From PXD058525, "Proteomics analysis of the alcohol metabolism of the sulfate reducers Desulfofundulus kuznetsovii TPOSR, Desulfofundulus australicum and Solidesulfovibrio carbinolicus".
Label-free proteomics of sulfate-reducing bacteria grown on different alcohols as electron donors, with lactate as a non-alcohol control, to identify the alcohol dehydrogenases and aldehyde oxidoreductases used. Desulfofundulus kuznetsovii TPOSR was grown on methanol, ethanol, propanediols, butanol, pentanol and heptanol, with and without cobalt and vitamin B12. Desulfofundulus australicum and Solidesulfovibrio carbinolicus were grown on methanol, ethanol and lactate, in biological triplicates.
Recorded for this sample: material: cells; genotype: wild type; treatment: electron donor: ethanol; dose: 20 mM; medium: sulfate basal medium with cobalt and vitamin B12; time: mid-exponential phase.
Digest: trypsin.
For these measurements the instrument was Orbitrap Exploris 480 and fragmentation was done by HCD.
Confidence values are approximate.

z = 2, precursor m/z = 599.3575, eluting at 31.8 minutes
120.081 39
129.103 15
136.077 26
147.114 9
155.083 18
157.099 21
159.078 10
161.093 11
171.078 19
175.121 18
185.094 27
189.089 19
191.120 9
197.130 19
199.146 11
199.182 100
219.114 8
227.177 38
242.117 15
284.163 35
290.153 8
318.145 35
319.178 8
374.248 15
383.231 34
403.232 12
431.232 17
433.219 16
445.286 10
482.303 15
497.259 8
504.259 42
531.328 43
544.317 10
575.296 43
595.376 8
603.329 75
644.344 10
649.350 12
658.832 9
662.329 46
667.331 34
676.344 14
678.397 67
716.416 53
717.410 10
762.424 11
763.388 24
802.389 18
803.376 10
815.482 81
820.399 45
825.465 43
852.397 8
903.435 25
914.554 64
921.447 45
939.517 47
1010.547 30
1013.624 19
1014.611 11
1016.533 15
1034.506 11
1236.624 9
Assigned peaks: 175.121 y1, 603.329 y5, 716.416 y6, 815.482 y7, 914.554 y8, 1013.624 y9, 185.094 b2, 284.163 b3, 383.231 b4, 482.303 b5, 157.099 a2, 120.081 immonium F
Leading candidate: SPVVVLPSFPR [confident, 99%]
Mods: none
Chemical formula: C57H92N14O14
Theoretical neutral mass: 1196.6917 Da
Mass error: +7.3 ppm
Intensity explained: 29%
Bond coverage: 6 of 10
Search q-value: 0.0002
Source protein: Alpha-2-macroglobulin (C3Y92_07020, A0A4P6HJG3)
Location: 1216-1226
Stretches of unproven order: S1-P2, P7-P10
Probably co-isolated: LIFAPGYLTGTSAANSGR/3 at m/z 599.32, with 227.177 b2, 319.178 y3, 374.248 b3, 433.219 y4, 445.286 b4, 504.259 y5, 575.296 y6, 662.329 y7, 762.424 b7, 820.399 y9, 921.447 y10